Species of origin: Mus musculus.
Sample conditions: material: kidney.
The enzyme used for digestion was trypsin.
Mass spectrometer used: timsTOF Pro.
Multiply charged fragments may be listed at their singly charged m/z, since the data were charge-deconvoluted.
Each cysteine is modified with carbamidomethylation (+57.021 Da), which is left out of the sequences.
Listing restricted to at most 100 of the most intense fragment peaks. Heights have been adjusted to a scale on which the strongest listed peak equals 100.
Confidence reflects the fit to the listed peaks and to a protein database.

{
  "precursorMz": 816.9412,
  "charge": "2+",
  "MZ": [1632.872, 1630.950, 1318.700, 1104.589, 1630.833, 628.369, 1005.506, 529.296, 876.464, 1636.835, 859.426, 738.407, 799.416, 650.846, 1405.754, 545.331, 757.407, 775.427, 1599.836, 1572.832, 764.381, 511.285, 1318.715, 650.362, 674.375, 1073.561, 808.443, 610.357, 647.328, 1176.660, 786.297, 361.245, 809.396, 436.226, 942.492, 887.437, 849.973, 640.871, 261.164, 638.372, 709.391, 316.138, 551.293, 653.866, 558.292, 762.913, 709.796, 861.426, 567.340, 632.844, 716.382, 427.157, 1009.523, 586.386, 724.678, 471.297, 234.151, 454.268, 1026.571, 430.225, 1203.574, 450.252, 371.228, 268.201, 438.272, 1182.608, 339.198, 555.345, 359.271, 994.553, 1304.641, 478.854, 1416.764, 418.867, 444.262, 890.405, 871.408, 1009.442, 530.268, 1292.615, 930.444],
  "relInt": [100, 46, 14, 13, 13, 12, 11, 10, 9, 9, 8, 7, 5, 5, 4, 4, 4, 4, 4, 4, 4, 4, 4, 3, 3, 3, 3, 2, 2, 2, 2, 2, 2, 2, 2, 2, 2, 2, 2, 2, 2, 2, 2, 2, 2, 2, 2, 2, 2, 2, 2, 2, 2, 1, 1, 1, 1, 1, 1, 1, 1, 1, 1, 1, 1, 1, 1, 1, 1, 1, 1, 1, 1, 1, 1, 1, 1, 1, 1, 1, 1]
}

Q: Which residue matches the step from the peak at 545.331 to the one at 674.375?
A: Gap: 129.044 | Match: glutamate (E) | Residue mass: 129.043

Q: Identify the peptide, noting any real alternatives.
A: SAGVK[hydroxyisobutyryl]VETTEDLVAK (confidence 90%)

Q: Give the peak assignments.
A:
ion	m/z
int(GVK[hydroxyisobutyryl])	371.228
y8-NH3 2+	430.225
b5-H2O	511.285
b5	529.296
y5	545.331
b6-H2O	610.357
b6	628.369
y11-H2O 2+	650.846
y6	674.375
y12 2+	709.391
b7	757.407
y7	775.427
y8-NH3	859.426
y8	876.464
b9-NH3	942.492
y9	1005.506
y10	1104.589
b11	1203.574
y11	1318.715
p	1632.872

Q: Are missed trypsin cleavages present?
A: There are none.

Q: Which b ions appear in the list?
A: b5, b6, b7 and b11.

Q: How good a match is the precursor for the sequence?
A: The mass error is +3.7 ppm, as the calculated m/z is 816.9382.

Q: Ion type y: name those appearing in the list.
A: y5, y6, y7, y8, y9, y10, y11 and y12.